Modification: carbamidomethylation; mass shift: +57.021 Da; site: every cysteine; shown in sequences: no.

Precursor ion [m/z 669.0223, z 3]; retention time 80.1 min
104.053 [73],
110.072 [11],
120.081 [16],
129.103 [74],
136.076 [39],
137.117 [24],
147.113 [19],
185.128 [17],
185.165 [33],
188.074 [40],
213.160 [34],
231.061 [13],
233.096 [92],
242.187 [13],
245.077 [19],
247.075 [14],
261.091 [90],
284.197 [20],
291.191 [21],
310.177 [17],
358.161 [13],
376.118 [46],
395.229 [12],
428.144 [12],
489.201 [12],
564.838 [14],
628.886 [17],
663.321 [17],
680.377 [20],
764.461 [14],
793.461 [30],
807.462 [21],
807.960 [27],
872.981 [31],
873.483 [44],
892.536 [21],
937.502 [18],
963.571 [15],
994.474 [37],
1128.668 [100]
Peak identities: {"Imm-M": 104.053, "y1-H2O": 129.103, "Imm-Y": 136.076, "y1": 147.113, "IV-CO internal": 185.165, "IV internal": 213.160, "a2": 233.096, "IK internal": 242.187, "DE internal": 245.077, "MD internal": 247.075, "b2": 261.091, "y2": 310.177, "DEI internal": 358.161, "EMD internal": 376.118, "MDEI internal": 489.201, "y10++": 564.838, "y11++": 628.886, "y6": 764.461, "y14++": 807.462, "y14++ isotope": 807.960, "y15++": 872.981, "y15++ isotope": 873.483, "y16++": 937.502, "y10": 1128.668}
Call: MEMDEIKPGPIVIELYK
Conf.: 99%
Lower-ranked matches: none
Modified residues: none | Cleavages seen: 8 of 16 | Precursor neutral mass: 2004.045 Da

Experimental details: Sample from Homo sapiens. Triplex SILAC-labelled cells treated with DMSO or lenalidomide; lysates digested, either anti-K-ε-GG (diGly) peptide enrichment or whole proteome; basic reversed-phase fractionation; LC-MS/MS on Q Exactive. Experimental condition: extract: whole proteome; method: triplex SILAC (light/medium/heavy), basic reversed-phase fractionation, Q Exactive; silac mix: light DMSO, medium lenalidomide 1 uM, heavy lenalidomide 10 uM; fraction: 11. The spectra were recorded with HCD fragmentation.